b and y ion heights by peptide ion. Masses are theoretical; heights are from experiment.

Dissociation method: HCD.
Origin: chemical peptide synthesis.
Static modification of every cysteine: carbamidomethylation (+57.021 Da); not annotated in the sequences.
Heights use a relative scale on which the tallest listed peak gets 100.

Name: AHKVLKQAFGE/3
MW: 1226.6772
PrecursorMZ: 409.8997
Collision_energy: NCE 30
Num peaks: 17
148.060 89 y_1
205.082 66 y_2
209.103 100 b_2
337.198 18 b_3
352.150 5 y_3
403.256 23 b_7++
436.267 28 b_4
438.774 20 b_8++
510.298 4 y_9++
512.309 11 b_9++
540.819 15 b_10++
549.351 18 b_5
578.827 8 y_10++
677.446 3 b_6
679.341 7 y_6
792.425 3 y_7
805.504 3 b_7

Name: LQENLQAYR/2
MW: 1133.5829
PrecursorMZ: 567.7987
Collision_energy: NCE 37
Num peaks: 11
175.119 20 y_1
242.150 27 b_2
338.182 11 y_2
371.193 3 b_3
409.219 23 y_3
485.235 4 b_4
537.278 29 y_4
650.362 18 y_5
764.405 43 y_6
893.448 100 y_7
1021.506 12 y_8

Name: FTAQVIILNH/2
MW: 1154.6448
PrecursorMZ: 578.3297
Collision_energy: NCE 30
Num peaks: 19
156.077 40 y_1
249.123 70 b_2
270.120 61 y_2
305.190 3 y_5++
320.160 6 b_3
383.204 62 y_3
418.753 6 y_7++
448.219 30 b_4
496.288 67 y_4
504.795 3 y_9++
547.287 15 b_5
609.372 100 y_5
660.372 6 b_6
708.440 72 y_6
773.456 2 b_7
836.499 25 y_7
886.540 1 b_8
907.536 56 y_8
1008.584 11 y_9

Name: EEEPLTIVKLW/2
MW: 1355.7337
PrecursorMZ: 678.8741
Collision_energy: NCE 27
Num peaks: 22
205.097 34 y_1
259.092 41 b_2
318.181 24 y_2
388.135 29 b_3
436.784 2 y_7++
446.276 55 y_3
485.188 3 b_4
485.310 100 y_8++
545.345 50 y_4
549.832 9 y_9++
576.829 1 b_10++
598.272 6 b_5
658.429 39 y_5
699.320 8 b_6
759.476 60 y_6
812.404 9 b_7
872.560 12 y_7
911.472 10 b_8
969.613 90 y_8
1039.567 3 b_9
1098.656 13 y_9
1152.651 16 b_10

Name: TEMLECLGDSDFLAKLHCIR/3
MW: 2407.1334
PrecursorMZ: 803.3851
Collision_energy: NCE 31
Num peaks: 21
175.119 19 y_1
231.098 100 b_2
362.138 47 b_3
448.234 14 y_3
475.222 4 b_4
579.334 15 y_9++
585.293 29 y_4
680.364 27 y_11++
698.377 30 y_5
737.877 6 y_12++
766.388 66 y_13++
822.930 35 y_14++
826.472 17 y_6
897.509 33 y_7
902.945 65 y_15++
967.467 58 y_16++
1010.593 12 y_8
1024.009 37 y_17++
1089.529 26 y_18++
1157.661 7 y_9
1359.720 5 y_11

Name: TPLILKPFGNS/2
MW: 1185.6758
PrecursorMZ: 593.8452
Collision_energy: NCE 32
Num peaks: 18
106.050 3 y_1
199.108 57 b_2
220.093 4 y_2
277.114 2 y_3
312.192 83 b_3
382.257 2 b_7++
424.183 4 y_4
425.276 31 b_4
521.235 100 y_5
538.360 6 b_5
543.321 45 y_10++
649.330 41 y_6
666.455 2 b_6
762.414 82 y_7
875.499 74 y_8
967.598 2 b_9
988.583 51 y_9
1085.635 5 y_10

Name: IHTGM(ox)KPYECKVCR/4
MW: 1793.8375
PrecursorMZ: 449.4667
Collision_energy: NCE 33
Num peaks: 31
175.119 10 y_1
217.613 4 y_3++
251.150 46 b_2
281.660 3 y_4++
335.150 35 y_2
352.198 6 b_3
361.675 28 y_5++
371.172 27 y_8+++
409.219 4 b_4
413.871 2 y_9+++
426.197 7 y_6++
434.218 56 y_3
462.882 2 y_10+++
481.890 8 y_11+++
507.728 29 y_7++
515.572 16 y_12+++
537.258 1 b_9++
540.916 1 b_13+++
556.255 100 b_5
561.258 11 y_13+++
562.313 18 y_4
617.273 1 b_10++
620.302 13 y_9++
681.321 1 b_11++
684.350 2 b_6
693.820 2 y_10++
722.344 27 y_5
772.855 2 y_12++
851.386 20 y_6
1014.450 12 y_7
1111.502 13 y_8

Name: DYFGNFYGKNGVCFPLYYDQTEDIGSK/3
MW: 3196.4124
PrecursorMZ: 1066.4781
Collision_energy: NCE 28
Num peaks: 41
147.113 8 y_1
234.145 7 y_2
279.098 41 b_2
291.166 46 y_3
404.250 39 y_4
426.166 13 b_3
483.187 7 b_4
519.277 24 y_5
597.230 8 b_5
632.275 7 b_11++
648.320 20 y_6
659.794 8 y_11++
681.809 5 b_12++
744.299 29 b_6
749.368 38 y_7
761.825 7 b_13++
764.862 57 y_13++
835.359 8 b_14++
838.396 17 y_14++
877.426 33 y_8
883.885 5 b_15++
907.362 11 b_7
964.384 3 b_8
992.453 69 y_9
1092.479 3 b_9
1117.525 4 y_19++
1146.036 12 y_20++
1155.516 100 y_10
1206.521 5 b_10
1227.568 15 y_21++
1263.543 12 b_11
1301.102 5 y_22++
1318.580 76 y_11
1362.611 19 b_12
1386.634 5 y_24++
1431.664 24 y_12
1522.642 7 b_13
1528.717 85 y_13
1669.710 9 b_14
1675.785 8 y_14
1835.816 6 y_15